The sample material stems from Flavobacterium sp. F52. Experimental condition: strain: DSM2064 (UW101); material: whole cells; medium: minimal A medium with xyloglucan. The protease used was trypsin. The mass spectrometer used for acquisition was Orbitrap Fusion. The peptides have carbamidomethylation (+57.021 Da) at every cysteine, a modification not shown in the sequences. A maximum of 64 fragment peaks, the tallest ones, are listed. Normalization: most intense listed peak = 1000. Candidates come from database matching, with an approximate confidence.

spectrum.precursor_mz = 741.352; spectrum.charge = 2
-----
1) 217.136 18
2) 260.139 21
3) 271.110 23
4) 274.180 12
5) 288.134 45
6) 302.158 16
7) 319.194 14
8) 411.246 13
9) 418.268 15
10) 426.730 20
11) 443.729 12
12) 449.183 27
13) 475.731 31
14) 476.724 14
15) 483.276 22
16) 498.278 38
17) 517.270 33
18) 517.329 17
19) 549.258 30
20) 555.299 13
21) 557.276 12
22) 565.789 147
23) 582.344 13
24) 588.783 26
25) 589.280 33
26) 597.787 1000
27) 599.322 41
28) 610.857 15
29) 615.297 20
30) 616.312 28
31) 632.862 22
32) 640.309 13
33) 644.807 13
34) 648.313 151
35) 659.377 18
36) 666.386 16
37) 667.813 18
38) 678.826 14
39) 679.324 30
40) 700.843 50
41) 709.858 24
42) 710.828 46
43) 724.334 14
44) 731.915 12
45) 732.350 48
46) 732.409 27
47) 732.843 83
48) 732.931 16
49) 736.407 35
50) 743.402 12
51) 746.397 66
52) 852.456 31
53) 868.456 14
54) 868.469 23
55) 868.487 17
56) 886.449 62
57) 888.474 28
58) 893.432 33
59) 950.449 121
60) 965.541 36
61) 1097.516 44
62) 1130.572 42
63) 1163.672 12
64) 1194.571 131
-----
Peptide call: WTPFGM[Oxidation]FTSHVR (confidence 99%)
Modifications: oxidation on M6; Molecular formula: C69H96N18O17S; Theoretical neutral mass: 1480.6922 Da; Bonds covered: 9 of 11; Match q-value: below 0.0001; Precursor neutral mass: 1480.689 Da; Order not shown by the fragments: H10-R12
Identified fragments:
597.787: y10++
648.313: y11++
565.789: y10-CH4SO++
1194.571: y10
950.449: y8
732.843: parent-NH3++
746.397: y6
886.449: y8-CH4SO
732.350: parent-H2O++
288.134: b2
1097.516: y9
1130.572: y10-CH4SO
599.322: y5
498.278: y4
893.432: y7
589.280: b5
475.731: y8++
549.258: y9++
616.312: y11-CH4SO++
449.183: internal PFGM[Oxidation]
588.783: y10-H2O++
260.139: a2
411.246: y3
443.729: y8-CH4SO++